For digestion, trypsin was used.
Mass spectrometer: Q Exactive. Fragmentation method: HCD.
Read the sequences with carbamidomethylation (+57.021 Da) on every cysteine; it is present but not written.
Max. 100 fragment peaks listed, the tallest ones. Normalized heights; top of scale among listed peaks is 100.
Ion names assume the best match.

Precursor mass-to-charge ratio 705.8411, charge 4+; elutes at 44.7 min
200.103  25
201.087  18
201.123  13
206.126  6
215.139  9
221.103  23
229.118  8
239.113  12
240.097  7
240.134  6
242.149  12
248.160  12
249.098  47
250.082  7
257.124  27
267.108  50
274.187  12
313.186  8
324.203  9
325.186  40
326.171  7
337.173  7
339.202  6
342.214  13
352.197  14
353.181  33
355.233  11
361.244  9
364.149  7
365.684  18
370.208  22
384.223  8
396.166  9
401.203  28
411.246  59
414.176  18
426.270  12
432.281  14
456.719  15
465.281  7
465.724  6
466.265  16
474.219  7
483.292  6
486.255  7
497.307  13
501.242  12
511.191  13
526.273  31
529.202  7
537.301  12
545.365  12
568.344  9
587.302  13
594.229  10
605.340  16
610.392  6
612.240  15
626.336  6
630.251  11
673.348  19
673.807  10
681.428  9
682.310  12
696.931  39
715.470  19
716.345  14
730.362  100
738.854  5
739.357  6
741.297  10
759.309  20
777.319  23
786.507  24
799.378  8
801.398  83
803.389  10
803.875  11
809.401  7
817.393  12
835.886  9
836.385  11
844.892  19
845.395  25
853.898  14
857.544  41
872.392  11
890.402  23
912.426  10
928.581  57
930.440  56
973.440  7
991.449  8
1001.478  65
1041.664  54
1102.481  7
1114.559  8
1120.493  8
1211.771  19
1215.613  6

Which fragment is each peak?
y2 +VR = 274.187 | y3 +H = 411.246 | y3²⁺ = 206.126 | y4 +D = 526.273 | y5²⁺ +F = 337.173 | y6 +G = 730.362 | y6²⁺ = 365.684 | y7 +A = 801.398 | y7²⁺ = 401.203 | y8 +E = 930.440 | y8²⁺ = 465.724 | y9 +A = 1001.478 | y9²⁺ = 501.242 | y10 +I = 1114.559 | y11 +T = 1215.613 | b2 +EH = 267.108 | b3 +F = 414.176 | b4 +D = 529.202 | b5 +T = 630.251 | b6 +F = 777.319 | b7 +I = 890.402 | b8 +T = 991.449 | b9 +E = 1120.493 | b11²⁺ +KD = 682.310 | b12²⁺ +I = 738.854 | b14²⁺ +ET = 853.898 | y8-H2O = 912.426 | y8-H2O²⁺ = 456.719 | b2-H2O = 249.098 | b3-H2O = 396.166 | b4-H2O = 511.191 | b5-H2O = 612.240 | b6-H2O = 759.309 | b7-H2O = 872.392 | b8-H2O = 973.440 | b9-H2O = 1102.481 | b14-H2O²⁺ = 844.892 | a2 = 239.113 | int(AE) = 201.087 | int(DI-CO) = 201.123 | int(IT) = 215.139 | int(DI) = 229.118 | int(FDT) = 364.149 | int(TEKD) = 474.219 | int(EKDI) = 486.255 | b12²⁺ isotope = 739.357 | b14-H2O²⁺ isotope = 845.395

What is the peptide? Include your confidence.
EHFDTFITEKDIETIAEAGFDHVR - 99%

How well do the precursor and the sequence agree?
We calculate m/z 705.8423, so the error is -1.8 ppm.